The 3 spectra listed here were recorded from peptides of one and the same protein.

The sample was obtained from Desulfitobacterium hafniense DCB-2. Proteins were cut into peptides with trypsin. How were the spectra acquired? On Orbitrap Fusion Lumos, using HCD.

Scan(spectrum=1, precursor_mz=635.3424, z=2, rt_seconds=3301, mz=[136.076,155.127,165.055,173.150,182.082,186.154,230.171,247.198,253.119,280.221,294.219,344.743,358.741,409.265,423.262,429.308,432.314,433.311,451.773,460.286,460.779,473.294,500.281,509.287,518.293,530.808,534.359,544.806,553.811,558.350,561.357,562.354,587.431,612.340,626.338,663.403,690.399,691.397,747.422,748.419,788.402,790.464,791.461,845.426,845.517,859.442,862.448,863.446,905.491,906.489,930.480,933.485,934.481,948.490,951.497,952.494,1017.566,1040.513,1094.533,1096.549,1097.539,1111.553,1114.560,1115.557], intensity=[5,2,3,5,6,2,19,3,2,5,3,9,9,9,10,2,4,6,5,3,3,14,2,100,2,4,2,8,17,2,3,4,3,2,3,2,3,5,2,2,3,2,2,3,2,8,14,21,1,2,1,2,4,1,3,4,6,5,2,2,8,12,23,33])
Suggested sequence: (tmt)-K(tmt)EEGDAY 95%
Peaks accounted for: 136.076 is Imm-Y | 182.082 is y1+ | 230.171 is whole tag | 253.119 is y2+ | 451.773 is b4++ | 500.281 is b5-H2O++ | 509.287 is b5++ | 544.806 is b6++ | 587.431 is b1+ | 626.338 is parent-H2O++ | 845.517 is b3+ | 1017.566 is b5+

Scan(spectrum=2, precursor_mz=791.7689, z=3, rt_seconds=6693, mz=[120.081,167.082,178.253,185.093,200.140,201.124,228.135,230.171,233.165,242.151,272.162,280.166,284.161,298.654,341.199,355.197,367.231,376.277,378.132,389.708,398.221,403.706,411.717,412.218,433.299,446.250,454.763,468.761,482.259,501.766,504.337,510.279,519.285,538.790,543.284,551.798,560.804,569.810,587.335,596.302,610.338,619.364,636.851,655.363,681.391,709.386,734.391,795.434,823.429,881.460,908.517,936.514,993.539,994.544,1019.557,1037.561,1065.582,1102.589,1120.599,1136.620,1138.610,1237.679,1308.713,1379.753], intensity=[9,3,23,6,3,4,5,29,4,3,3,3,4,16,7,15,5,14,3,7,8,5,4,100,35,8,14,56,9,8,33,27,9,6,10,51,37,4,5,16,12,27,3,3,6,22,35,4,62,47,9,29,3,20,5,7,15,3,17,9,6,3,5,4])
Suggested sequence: (tmt)-HDNLNITTVAALFDDAGK(tmt) 99%
Peaks accounted for: 120.081 is Imm-F | 200.140 is internal-NL-CO | 201.124 is internal-TV | 228.135 is internal-NL | 230.171 is whole tag | 242.151 is internal-VAA | 272.162 is internal-TVA | 298.654 is b3++ | 355.197 is b4++ | 367.231 is b1+ | 376.277 is y1+ | 378.132 is internal-FDD | 403.706 is b5-NH3++ | 412.218 is b5++ | 433.299 is y2+ | 468.761 is b6++ | 482.259 is b2+ | 504.337 is y3+ | 510.279 is b7-H2O++ | 519.285 is b7++ | 560.804 is b8-H2O++ | 569.810 is b8++ | 596.302 is b3+ | 610.338 is b9-H2O++ | 619.364 is y4+ | 681.391 is a4+ | 709.386 is b4+ | 734.391 is y5+ | 795.434 is a5+ | 823.429 is b5+ | 881.460 is y6+ | 908.517 is a6+ | 936.514 is b6+ | 994.544 is y7+ | 1019.557 is b7-H2O+ | 1037.561 is b7+ | 1065.582 is y8+ | 1120.599 is b8-H2O+ | 1136.620 is y9+ | 1138.610 is b8+ | 1237.679 is b9+ | 1308.713 is b10+ | 1379.753 is b11+

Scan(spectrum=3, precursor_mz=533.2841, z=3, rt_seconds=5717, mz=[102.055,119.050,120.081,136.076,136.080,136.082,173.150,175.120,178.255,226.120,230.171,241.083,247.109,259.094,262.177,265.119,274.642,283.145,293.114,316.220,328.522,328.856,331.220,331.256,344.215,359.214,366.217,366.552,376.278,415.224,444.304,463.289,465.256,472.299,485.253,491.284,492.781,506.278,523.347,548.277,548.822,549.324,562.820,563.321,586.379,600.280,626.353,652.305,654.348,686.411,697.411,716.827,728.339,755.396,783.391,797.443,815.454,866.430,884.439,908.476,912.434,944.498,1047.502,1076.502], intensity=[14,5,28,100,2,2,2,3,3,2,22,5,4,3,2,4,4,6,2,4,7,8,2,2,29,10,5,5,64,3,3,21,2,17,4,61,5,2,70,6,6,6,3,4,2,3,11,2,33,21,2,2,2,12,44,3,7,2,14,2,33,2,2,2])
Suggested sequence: (tmt)-NFYEEYFK(tmt) 99%
Peaks accounted for: 102.055 is Imm-E | 120.081 is Imm-F | 136.076 is Imm-Y | 230.171 is whole tag | 241.083 is internal-EE-H2O | 259.094 is internal-EE | 262.177 is y2++ | 265.119 is internal-YE-CO | 293.114 is internal-YE | 316.220 is a1+ | 344.215 is b1+ | 376.278 is y1+ | 463.289 is a2+ | 491.284 is b2+ | 523.347 is y2+ | 626.353 is a3+ | 654.348 is b3+ | 686.411 is y3+ | 755.396 is a4+ | 783.391 is b4+ | 797.443 is y4-H2O+ | 815.454 is y4+ | 884.439 is a5+ | 912.434 is b5+ | 944.498 is y5+

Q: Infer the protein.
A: Peptidoglycan-binding LysM (Dhaf_2242, B8FSR2).

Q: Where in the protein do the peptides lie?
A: HDNLNITTVAALFDDAGK (161-178), KEEGDAY (222-228), NFYEEYFK (245-252).

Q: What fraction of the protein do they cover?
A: The peptides include 33 of the 334 residues of the protein (10%).